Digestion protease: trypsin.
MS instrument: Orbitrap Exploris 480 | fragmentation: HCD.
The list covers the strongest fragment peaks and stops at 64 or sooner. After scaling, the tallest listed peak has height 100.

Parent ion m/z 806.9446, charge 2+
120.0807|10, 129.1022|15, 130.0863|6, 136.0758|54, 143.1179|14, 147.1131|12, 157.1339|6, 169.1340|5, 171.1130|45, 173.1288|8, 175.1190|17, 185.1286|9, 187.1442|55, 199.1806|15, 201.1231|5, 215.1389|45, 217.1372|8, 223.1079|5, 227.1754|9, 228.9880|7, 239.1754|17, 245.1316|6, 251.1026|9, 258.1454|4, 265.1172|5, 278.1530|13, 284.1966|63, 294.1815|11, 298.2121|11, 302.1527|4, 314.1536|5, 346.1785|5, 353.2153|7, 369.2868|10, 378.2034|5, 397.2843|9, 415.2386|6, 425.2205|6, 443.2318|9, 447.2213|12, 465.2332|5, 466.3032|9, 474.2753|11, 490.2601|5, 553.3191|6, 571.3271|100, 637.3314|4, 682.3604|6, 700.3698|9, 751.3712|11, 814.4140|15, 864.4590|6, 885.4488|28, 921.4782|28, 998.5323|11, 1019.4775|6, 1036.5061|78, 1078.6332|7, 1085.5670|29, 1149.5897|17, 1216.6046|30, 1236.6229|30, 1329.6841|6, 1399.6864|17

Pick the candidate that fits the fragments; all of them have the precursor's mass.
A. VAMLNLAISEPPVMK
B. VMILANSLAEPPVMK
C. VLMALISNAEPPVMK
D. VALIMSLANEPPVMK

(D)

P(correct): 99%
Ions assigned:
| m/z | ion |
|---|---|
| 571.33 | y_5 |
| 284.20 | b_3 |
| 171.11 | b_2 |
| 1216.60 | y_11 |
| 1085.57 | y_10 |
| 885.45 | y_8 |
| 199.18 | int. LI-CO |
| 814.41 | y_7 |
| 129.10 | y_1-H2O |
| 143.12 | a_2 |
| 278.15 | y_2 |
| 147.11 | y_1 |
| 474.28 | y_4 |
| 998.53 | y_9 |
| 298.21 | int. ALI |
| 294.18 | int. PPV |
| 369.29 | a_4 |
| 443.23 | y_8²⁺ |
| 397.28 | b_4 |
| 185.13 | int. AL |
| 227.18 | int. LI |
| 700.37 | y_6 |
| 173.13 | int. SL-CO |
| 217.14 | int. IM-CO |
| 157.13 | int. AL-CO |
| 682.36 | y_6-H2O |
| 425.22 | int. PPVM |
| 130.09 | y_1-NH3 |
| 245.13 | int. IM |
| 1329.68 | y_12 |
| 201.12 | int. SL |